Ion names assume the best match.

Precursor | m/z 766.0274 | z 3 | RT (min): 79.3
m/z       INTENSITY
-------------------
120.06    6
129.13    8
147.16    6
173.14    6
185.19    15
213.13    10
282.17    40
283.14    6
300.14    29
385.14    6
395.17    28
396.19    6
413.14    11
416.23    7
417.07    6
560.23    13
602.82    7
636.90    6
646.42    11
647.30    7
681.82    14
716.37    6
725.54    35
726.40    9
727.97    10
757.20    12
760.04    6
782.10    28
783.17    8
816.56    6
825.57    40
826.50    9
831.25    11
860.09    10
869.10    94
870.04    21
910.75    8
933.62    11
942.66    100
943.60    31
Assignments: F immonium (120.06); y1-H2O (129.13); y1 (147.16); a2 (185.19); b2 (213.13); b3-H2O (282.17); b3 (300.14); a4 (385.14); b4-H2O (395.17); b4-H2O iso1 (396.19); b4 (413.14); b5 (560.23); y12^2 (602.82); y13^2 (646.42); y14^2 (681.82); y15^2 (725.54); b15^2 or y22^3 (727.97); prec-H2O^3 (760.04); y16^2 (782.10); y17^2 (825.57); y18-H2O^2 (860.09); y18^2 (869.10); y19-H2O^2 (933.62); y19^2 (942.66)
Likeliest peptide: DPSLFSSLSASSTSSH[Carbamidomethyl]GSSAAQK
Match confidence: about even, 60%

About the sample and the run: Enzymatic digestion was performed using trypsin. Method used for fragmentation: HCD. Fragment m/z values are accurate only to about 0.5.